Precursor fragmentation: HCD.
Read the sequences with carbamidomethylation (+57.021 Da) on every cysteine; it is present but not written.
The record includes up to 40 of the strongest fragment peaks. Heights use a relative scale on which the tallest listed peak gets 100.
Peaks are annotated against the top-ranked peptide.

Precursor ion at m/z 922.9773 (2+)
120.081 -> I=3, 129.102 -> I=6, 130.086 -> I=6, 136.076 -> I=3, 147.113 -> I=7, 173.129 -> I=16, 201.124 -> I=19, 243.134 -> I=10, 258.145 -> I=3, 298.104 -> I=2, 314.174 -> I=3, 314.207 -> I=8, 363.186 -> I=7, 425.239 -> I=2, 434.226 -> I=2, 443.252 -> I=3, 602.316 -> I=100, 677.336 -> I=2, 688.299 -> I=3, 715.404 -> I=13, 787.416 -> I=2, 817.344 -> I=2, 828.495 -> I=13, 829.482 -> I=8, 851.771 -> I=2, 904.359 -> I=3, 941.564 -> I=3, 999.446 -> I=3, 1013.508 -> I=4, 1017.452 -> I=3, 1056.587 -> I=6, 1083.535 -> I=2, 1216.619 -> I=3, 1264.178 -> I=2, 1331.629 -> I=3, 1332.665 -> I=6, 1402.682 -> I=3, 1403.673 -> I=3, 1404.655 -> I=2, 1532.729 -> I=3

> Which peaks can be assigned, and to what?
y(1) 147.113 | y(3) 363.186 | y(4) 434.226 | y(6) 602.316 | y(7) 715.404 | y(8) 828.495 | y(9) 941.564 | y(10) 1056.587 | y(11) 1216.619 | y(12) 1331.629 | y(13) 1402.682 | b(2) 201.124 | b(3) 314.207 | b(4) 443.252 | b(8) 904.359 | b(9) 1017.452 | y(1)-H2O 129.102 | y(1)-NH3 130.086 | y(2)-H2O 258.145 | b(4)-H2O 425.239 | b(9)-H2O 999.446 | a(2) 173.129 | int LE 243.134

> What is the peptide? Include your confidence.
1. SILEADCDILIPAASEK (confident)

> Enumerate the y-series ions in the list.
y1, y3, y4, y6, y7, y8, y9, y10, y11, y12 and y13.

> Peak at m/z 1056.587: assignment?
The signal at m/z 1056.587 corresponds to y(10), namely the last 10 residues (DILIPAASEK), charge 1+.

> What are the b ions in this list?
b2, b3, b4, b8 and b9.